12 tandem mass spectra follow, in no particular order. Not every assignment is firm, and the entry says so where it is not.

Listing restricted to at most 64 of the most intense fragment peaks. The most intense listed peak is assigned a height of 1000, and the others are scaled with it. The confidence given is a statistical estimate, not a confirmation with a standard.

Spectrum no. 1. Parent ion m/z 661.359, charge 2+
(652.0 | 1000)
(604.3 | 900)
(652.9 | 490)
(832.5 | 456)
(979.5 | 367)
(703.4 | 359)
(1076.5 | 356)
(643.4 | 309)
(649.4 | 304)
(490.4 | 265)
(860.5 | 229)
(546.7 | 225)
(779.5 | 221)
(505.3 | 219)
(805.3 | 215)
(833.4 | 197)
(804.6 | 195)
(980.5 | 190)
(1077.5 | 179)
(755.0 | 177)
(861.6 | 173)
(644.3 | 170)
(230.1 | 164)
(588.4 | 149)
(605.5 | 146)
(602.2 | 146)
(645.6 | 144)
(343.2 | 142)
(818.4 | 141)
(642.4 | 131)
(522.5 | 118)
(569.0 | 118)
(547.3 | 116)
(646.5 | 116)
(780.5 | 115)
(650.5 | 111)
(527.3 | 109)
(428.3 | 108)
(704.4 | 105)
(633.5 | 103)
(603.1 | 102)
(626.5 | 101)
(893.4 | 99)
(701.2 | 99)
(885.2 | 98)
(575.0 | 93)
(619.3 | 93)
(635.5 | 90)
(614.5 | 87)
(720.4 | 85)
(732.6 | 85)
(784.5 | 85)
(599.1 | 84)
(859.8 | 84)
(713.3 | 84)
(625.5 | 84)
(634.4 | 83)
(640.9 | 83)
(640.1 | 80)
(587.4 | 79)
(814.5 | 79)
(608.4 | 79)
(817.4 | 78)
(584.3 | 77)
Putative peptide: DNLFEVVTTKR (99%)
Modified residues: none
Share of listed intensity explained: 42%
Observed mass: 1320.703 Da
Labelled peaks: b2 230.1, b3 343.2, y8++ 490.4, y4 505.3, y5-NH3 587.4, b5-NH3 602.2, y5 604.3, b5 619.3, prec-H2O++ 652.0, y6 703.4, y6 isotope 704.4, y7-H2O 814.5, b7 817.4, y7 832.5, y7 isotope 833.4, y8 979.5, y8 isotope 980.5

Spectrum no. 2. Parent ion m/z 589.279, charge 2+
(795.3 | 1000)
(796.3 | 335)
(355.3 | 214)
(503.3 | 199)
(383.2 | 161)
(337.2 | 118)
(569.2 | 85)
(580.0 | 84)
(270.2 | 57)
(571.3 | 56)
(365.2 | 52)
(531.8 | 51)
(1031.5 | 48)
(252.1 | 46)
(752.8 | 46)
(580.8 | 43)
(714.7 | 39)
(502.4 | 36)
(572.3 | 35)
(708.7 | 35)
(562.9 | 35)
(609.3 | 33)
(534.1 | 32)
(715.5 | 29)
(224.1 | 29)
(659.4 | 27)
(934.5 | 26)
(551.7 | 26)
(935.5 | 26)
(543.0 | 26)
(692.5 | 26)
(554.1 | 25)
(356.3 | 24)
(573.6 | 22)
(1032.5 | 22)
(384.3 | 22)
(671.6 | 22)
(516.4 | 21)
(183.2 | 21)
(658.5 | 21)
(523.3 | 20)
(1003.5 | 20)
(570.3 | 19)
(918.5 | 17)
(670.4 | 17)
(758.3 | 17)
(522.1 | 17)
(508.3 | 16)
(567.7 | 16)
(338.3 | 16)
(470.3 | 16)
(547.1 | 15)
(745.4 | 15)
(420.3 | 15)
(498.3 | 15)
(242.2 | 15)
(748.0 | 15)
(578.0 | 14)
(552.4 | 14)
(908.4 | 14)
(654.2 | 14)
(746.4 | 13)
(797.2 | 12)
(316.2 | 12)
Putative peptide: DGPIPDYSWK (99%)
Modified residues: none
Share of listed intensity explained: 64%
Observed mass: 1176.543 Da
Labelled peaks: b3-H2O 252.1, b3 270.2, a4 355.3, b4-H2O 365.2, b4 383.2, b4 isotope 384.3, y8++ 503.3, y9++ 531.8, prec-H2O++ 580.0, y6 795.3, y6 isotope 796.3, a9 1003.5, b9 1031.5, b9 isotope 1032.5

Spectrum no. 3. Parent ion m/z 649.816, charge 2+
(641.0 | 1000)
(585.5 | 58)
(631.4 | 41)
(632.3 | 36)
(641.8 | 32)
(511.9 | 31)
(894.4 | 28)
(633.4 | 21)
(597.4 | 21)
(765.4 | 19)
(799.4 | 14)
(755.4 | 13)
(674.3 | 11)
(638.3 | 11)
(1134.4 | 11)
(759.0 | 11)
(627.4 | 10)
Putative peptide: EFKEDQFLDK (90%)
Modified residues: none
Share of listed intensity explained: 85%
Observed mass: 1297.617 Da
Labelled peaks: y8++ 511.9, y9++ 585.5, b5-H2O 631.4, prec-H2O++ 641.0, y7 894.4

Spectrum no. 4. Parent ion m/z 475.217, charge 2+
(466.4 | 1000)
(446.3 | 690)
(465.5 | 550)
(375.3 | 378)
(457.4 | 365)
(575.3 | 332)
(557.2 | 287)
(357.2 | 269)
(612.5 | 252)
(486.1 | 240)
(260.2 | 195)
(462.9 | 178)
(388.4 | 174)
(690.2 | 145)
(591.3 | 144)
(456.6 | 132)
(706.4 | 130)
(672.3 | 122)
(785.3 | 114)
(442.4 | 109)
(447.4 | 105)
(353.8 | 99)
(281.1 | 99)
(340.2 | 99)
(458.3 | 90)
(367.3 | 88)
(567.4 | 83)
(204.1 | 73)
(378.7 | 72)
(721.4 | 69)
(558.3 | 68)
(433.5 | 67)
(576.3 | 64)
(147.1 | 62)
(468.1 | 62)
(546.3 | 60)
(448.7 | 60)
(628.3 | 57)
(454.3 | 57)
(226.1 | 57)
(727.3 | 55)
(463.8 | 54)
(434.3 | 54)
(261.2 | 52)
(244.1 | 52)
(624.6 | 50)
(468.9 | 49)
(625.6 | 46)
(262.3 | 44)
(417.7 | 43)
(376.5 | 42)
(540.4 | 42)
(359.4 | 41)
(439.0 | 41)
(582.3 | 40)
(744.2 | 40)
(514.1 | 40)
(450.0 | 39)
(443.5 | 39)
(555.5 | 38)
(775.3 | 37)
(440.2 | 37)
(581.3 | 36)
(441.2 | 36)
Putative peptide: ENMEADIK (99%)
Modified residues: none
Share of listed intensity explained: 53%
Observed mass: 948.419 Da
Labelled peaks: y1 147.1, b2-H2O 226.1, b2 244.1, y2 260.2, y6++ 353.8, b3-H2O 357.2, y3 375.3, y3 isotope 376.5, y4 446.3, y4 isotope 447.4, prec-H2O++ 466.4, b4-H2O 486.1, b5-H2O 557.2, y5 575.3, y5 isotope 576.3, b6-H2O 672.3, b6 690.2, y6 706.4, a7 775.3, b7-H2O 785.3

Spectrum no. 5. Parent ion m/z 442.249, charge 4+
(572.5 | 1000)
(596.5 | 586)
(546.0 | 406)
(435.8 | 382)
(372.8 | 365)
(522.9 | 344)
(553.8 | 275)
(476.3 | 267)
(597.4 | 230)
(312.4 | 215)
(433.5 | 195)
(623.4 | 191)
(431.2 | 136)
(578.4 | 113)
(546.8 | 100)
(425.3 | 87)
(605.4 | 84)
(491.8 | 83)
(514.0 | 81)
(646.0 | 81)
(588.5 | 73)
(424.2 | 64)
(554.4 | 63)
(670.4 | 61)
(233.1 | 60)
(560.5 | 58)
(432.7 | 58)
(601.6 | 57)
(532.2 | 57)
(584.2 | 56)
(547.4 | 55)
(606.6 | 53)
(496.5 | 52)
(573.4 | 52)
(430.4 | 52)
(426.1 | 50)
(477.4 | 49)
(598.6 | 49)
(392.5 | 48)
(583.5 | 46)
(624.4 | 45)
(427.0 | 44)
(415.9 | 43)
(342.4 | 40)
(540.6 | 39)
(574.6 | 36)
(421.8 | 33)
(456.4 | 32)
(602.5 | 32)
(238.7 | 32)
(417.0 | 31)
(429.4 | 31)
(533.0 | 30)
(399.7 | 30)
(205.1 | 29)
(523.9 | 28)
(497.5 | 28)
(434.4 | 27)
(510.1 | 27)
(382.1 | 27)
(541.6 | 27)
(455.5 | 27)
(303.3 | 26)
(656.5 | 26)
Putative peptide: FKPTVIKDDVFSELK (99%)
Modified residues: none
Share of listed intensity explained: 35%
Observed mass: 1764.967 Da
Labelled peaks: y5++ 312.4, b11+++ 431.2, y4 476.3, y4 isotope 477.4, b9-H2O++ 514.0, b9++ 522.9, b10++ 572.5, y5-H2O 605.4, y5 623.4, y5 isotope 624.4, b11++ 646.0

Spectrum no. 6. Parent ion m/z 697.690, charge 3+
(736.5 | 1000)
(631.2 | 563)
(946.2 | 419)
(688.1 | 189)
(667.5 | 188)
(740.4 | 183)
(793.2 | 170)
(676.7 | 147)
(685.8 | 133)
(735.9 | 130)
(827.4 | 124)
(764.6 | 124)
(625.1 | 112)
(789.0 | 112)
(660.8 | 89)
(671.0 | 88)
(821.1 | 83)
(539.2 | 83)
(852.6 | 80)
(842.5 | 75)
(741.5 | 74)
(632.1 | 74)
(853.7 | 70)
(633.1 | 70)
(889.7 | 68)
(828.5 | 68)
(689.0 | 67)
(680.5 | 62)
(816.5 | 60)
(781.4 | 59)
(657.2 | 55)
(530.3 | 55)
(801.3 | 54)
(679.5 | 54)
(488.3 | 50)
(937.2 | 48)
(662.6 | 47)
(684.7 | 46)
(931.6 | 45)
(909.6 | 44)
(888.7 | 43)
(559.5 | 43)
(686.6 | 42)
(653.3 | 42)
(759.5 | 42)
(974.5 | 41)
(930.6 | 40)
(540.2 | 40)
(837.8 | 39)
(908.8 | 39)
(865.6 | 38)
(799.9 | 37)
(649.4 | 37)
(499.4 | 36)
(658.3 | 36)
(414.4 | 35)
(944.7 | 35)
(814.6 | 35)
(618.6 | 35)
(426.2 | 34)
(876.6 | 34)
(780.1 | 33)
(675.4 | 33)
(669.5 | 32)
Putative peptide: VTPQKVDWYFSPLPEER (99%)
Modified residues: none
Share of listed intensity explained: 32%
Observed mass: 2090.048 Da
Labelled peaks: b4 426.2, y4 530.3, y15+++ 631.2, b11-H2O++ 667.5, b11++ 676.7, y6 740.4, y6 isotope 741.5, b14-H2O++ 821.1, y7 827.4, y7 isotope 828.5, y15++ 946.2, y8 974.5

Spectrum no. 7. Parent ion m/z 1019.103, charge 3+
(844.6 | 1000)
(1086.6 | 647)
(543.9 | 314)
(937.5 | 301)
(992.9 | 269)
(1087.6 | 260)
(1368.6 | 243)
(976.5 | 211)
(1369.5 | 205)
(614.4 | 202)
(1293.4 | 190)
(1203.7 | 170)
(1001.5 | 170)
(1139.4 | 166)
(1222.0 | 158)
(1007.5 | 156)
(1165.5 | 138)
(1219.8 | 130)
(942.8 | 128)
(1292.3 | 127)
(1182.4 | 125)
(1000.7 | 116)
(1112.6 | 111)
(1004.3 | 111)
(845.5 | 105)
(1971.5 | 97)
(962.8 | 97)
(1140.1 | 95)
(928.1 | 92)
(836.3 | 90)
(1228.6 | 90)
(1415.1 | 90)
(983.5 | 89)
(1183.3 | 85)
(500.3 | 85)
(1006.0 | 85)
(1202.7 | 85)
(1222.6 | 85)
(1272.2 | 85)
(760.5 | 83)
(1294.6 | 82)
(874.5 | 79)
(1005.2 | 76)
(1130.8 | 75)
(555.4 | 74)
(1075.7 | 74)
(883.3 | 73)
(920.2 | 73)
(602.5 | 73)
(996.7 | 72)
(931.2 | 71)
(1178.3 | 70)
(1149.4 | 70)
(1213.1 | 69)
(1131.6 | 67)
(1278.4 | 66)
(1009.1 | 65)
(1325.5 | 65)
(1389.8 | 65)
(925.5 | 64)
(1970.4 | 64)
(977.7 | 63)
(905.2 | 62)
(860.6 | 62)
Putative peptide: GGGGEEYEGWC[+57.0215]WPGSSSWPDFINPEVR (90%)
Modified residues: carbamidomethylation on C11
Share of listed intensity explained: 53%
Observed mass: 3054.287 Da
Labelled peaks: y4 500.3, y9++ 543.9, y5 614.4, b9 836.3, y15++ 844.6, y7 874.5, b17-H2O++ 883.3, y16++ 937.5, b18-H2O++ 976.5, b10-H2O 1004.3, b10-H2O isotope 1005.2, y9 1086.6, y9 isotope 1087.6, y19++ 1139.4, b11 1182.4, b11 isotope 1183.3, y20++ 1203.7, b22++ 1222.0, b23++ 1278.4, b12 1368.6, b12 isotope 1369.5

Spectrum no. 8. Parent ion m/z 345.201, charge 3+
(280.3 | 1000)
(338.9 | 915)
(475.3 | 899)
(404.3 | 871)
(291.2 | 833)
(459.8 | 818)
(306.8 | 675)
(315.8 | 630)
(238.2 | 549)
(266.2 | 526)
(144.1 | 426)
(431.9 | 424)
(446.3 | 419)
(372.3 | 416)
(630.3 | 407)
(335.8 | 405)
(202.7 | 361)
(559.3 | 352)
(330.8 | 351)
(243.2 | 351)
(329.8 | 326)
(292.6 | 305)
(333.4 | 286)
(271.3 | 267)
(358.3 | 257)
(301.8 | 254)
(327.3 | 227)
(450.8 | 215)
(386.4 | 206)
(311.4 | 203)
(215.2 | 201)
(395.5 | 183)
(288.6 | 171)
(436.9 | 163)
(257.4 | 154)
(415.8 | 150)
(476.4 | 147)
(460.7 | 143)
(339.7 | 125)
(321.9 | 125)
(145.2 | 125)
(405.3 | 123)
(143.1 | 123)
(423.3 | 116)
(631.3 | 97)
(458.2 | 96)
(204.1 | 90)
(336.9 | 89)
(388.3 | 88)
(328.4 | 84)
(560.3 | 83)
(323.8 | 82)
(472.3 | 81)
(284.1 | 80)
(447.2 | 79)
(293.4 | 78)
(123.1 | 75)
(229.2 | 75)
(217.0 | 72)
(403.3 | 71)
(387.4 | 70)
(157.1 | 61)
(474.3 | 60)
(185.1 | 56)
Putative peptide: TKDITAISGK (99%)
Modified residues: none
Share of listed intensity explained: 41%
Observed mass: 1032.581 Da
Labelled peaks: y2 204.1, y5-H2O++ 229.2, y5++ 238.2, b5-H2O++ 271.3, b5++ 280.3, y6++ 288.6, y3 291.2, b6++ 315.8, b7++ 372.3, y4 404.3, y4 isotope 405.3, b8++ 415.8, b4 458.2, y5 475.3, y5 isotope 476.4, b5 559.3, b5 isotope 560.3, b6 630.3, b6 isotope 631.3

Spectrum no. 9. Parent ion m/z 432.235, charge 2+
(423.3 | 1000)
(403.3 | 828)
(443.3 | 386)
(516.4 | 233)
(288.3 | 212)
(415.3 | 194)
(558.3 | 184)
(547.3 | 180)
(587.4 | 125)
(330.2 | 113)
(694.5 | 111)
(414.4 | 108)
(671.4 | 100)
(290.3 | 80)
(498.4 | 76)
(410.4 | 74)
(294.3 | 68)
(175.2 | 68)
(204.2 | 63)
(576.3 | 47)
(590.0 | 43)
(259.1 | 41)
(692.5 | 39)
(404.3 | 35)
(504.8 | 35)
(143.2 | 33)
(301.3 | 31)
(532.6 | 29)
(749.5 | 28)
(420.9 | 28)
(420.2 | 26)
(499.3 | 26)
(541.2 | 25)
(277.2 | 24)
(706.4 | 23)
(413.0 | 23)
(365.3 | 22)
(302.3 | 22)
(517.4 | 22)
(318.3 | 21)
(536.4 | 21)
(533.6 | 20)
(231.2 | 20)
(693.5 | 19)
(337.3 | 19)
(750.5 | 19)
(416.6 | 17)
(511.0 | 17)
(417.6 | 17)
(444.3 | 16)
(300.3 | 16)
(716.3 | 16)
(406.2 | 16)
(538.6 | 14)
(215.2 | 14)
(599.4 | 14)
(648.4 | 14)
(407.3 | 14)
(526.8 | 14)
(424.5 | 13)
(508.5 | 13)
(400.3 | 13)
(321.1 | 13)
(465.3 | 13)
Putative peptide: EFALDIR (98%)
Modified residues: none
Share of listed intensity explained: 69%
Observed mass: 862.455 Da
Labelled peaks: y1 175.2, b2-H2O 259.1, b2 277.2, y2 288.3, y5++ 294.3, b3-H2O 330.2, y3 403.3, y3 isotope 404.3, prec-H2O++ 423.3, b4-H2O 443.3, b4-H2O isotope 444.3, y4-H2O 498.4, y4 516.4, y4 isotope 517.4, b5-H2O 558.3, b5 576.3, y5 587.4, b6-H2O 671.4

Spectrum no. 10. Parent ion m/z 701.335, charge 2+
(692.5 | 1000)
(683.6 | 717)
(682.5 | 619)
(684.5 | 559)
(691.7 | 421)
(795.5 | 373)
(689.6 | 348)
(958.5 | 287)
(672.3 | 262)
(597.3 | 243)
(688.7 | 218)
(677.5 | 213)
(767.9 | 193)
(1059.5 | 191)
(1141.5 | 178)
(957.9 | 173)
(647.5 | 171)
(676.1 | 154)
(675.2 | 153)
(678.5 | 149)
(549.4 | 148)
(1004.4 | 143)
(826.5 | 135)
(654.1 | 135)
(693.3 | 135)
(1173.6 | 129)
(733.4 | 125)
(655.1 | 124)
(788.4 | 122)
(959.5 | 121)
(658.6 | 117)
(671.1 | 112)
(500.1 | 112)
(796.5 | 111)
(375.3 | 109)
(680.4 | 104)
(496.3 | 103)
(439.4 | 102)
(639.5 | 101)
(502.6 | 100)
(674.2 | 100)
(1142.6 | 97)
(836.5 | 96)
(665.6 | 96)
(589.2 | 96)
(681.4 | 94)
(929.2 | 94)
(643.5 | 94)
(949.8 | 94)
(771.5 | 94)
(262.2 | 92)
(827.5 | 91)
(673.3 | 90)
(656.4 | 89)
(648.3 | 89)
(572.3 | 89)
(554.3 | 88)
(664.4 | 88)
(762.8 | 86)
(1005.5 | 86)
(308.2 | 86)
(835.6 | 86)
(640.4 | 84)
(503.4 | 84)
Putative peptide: NNNTYVVTDYAK (99%)
Modified residues: none
Share of listed intensity explained: 27%
Observed mass: 1400.655 Da
Labelled peaks: y4 496.3, b5-H2O 589.2, y5 597.3, prec-H2O++ 692.5, b7-NH3 788.4, y7 795.5, y7 isotope 796.5, y8 958.5, y8 isotope 959.5, b9-NH3 1004.4, b9-NH3 isotope 1005.5, y9 1059.5, y10 1173.6

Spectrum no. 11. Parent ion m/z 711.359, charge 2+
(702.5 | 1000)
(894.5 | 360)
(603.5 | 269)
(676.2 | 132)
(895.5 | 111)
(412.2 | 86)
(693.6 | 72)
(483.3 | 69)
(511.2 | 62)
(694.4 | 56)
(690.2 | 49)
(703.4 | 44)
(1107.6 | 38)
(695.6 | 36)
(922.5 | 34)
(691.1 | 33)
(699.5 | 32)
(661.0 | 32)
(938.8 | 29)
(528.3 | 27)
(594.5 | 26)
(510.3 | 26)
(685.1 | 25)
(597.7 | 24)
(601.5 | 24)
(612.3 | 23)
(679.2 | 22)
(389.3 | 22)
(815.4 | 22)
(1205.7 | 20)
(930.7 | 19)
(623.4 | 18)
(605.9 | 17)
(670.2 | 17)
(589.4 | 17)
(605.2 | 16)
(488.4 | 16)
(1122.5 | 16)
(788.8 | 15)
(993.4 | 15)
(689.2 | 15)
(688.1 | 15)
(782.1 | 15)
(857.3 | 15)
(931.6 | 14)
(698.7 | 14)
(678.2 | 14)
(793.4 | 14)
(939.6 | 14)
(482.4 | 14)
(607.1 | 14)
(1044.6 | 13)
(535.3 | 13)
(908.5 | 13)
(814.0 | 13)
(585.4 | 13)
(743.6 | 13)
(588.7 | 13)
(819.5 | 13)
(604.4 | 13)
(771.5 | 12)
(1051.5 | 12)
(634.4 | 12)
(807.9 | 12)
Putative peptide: QWNVPYVETSAK (90%)
Modified residues: none
Share of listed intensity explained: 53%
From protein: small monomeric GTPase (CGI_10017805, K1QZH4)
Residues: 146-157
Observed mass: 1420.703 Da
Labelled peaks: y4-NH3 389.3, b3-NH3 412.2, b4-H2O 510.3, b4-NH3 511.2, b4 528.3, prec-H2O++ 702.5, y8 894.5, y8 isotope 895.5, y10 1107.6

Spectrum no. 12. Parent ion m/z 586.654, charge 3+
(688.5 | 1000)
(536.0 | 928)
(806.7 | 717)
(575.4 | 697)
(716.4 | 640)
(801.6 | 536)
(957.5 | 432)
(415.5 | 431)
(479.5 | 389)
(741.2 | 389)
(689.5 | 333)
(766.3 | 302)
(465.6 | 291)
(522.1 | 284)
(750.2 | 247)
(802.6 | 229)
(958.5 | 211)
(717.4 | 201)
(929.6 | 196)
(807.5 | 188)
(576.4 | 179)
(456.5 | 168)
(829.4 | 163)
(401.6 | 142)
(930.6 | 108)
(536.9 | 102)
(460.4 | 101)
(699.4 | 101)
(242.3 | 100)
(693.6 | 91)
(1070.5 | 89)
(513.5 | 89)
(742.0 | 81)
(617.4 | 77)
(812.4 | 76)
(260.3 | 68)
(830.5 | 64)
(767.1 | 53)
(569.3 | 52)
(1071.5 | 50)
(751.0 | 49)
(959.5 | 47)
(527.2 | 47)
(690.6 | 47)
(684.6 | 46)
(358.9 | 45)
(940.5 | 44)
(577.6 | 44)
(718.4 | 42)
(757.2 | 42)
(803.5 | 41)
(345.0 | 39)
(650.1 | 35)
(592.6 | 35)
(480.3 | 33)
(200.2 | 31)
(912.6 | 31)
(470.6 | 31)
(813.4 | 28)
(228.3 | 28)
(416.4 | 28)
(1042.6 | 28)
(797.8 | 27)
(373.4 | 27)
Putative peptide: C[+57.0215]DLADLSRKPDIVKK (40%)
Observed mass: 1756.940 Da
Labelled peaks: b4 460.4, y9++ 536.0, b5 575.4, b5 isotope 576.4, y10++ 592.6, y11++ 650.1, b6 688.5, b6 isotope 689.5, y6 699.4, b14++ 806.7, y9 1070.5, y9 isotope 1071.5

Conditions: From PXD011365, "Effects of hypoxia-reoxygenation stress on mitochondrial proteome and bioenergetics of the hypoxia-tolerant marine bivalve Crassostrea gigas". The biological material was derived from Magallana gigas. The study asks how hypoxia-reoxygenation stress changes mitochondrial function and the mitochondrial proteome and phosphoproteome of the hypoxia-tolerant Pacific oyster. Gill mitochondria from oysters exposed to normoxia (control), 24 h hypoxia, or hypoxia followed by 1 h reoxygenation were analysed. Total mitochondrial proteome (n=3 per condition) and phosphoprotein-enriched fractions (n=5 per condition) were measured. Digested with trypsin. Fragments were measured at unit resolution, so match them within 0.5 m/z.